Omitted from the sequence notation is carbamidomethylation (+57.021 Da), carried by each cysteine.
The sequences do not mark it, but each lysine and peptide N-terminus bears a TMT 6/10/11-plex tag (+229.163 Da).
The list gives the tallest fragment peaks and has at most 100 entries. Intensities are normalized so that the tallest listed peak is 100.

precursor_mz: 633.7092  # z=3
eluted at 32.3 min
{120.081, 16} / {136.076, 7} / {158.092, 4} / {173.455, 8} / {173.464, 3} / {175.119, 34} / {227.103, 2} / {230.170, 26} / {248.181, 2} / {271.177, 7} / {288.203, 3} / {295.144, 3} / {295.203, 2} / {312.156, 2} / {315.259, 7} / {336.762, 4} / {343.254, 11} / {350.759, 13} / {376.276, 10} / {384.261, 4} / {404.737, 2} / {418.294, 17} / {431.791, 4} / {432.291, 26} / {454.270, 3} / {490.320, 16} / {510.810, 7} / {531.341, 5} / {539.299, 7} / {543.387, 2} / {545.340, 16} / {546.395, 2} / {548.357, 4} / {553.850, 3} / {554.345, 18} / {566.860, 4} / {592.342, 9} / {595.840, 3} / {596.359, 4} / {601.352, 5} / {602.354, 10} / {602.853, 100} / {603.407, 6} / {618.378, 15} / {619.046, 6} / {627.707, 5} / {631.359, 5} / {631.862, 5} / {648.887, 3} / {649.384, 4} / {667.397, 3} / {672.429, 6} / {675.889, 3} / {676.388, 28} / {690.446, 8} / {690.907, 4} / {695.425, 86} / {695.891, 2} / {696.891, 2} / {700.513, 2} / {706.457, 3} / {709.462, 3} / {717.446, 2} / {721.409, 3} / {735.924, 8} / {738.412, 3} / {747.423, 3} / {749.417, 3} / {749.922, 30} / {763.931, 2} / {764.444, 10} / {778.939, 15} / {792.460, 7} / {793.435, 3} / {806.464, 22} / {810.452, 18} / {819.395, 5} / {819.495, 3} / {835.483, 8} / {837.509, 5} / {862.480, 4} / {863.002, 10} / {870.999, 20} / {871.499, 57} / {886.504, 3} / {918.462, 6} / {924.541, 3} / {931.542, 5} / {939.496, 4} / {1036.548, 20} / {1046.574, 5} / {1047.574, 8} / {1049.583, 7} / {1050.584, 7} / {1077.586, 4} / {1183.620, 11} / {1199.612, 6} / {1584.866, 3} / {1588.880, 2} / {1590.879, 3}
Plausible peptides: {"IKYPEN[Deamidated]FFLLR": "confident"}
Modified residues: deamidation on N6 | Chemical formula: C87[13C]8H145N17[15N]2O21 | Observed mass: 1898.106 Da | Order not fixed by the main ion series: none
Ions assigned: {"F immonium": 120.081, "Y immonium": 136.076, "y1-NH3": 158.092, "y1": 175.119, "internal-PE": 227.103, "tag ion": 230.170, "y2-NH3": 271.177, "y2": 288.203, "internal-FF": 295.144, "a1": 315.259, "b1": 343.254, "b2++": 350.759, "y3-NH3": 384.261, "b3++": 432.291, "b5++": 545.340, "y4": 548.357, "b6++": 602.853, "internal-KYP": 618.378, "precursor-H2O+++": 627.707, "b7++": 676.388, "y5": 695.425, "b2": 700.513, "internal-KYPE": 747.423, "b8++": 749.922, "y10++": 778.939, "b9++": 806.464, "y6": 810.452, "b10++": 863.002, "y7": 939.496, "y8": 1036.548, "y9": 1199.612}

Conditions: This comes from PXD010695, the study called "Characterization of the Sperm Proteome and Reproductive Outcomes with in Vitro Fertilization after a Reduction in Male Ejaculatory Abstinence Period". The sample material stems from Homo sapiens. The sample: material: sperm from semen; clinical group: normal. Digestion of the proteins employed trypsin. Spectra from Orbitrap Fusion, fragmentation method HCD.